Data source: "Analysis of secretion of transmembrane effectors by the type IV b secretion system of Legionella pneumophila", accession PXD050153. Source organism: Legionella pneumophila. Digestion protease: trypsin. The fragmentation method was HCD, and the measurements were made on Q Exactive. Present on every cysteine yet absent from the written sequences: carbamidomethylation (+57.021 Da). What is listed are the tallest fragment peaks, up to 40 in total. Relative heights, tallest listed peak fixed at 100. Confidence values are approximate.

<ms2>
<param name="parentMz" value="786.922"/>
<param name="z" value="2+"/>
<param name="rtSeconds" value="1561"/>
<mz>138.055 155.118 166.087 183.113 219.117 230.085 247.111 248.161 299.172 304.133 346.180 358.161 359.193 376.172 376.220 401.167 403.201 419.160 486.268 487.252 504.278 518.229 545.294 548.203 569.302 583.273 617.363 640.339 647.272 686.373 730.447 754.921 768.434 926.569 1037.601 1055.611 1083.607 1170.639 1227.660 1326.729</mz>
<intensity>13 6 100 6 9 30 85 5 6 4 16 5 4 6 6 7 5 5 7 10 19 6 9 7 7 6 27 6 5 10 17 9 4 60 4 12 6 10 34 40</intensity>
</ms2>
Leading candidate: VM(+15.99)VGDEPVIIQQTK (near certain)
PTMs: oxidation on M2; Elemental formula: C68H117N17O23S; Calculated mass: 1571.8229 Da; Explained intensity: 66%
Fragment ions:
* 183.11 = b_2-CH4SO
* 219.12 = a_2
* 247.11 = b_2
* 248.16 = y_2
* 304.13 = M(+15.99)VG internal
* 346.18 = b_3
* 359.19 = y_3-NH3
* 376.22 = y_3
* 401.17 = VGDE internal
* 403.20 = b_4
* 419.16 = M(+15.99)VGD internal
* 486.27 = y_4-H2O
* 487.25 = y_4-NH3
* 504.28 = y_4
* 518.23 = b_5
* 583.27 = b_6-CH4SO
* 617.36 = y_5
* 647.27 = b_6
* 730.45 = y_6
* 754.92 = parent-CH4SO^2
* 926.57 = y_8
* 1037.60 = y_9-H2O
* 1055.61 = y_9
* 1170.64 = y_10
* 1227.66 = y_11
* 1326.73 = y_12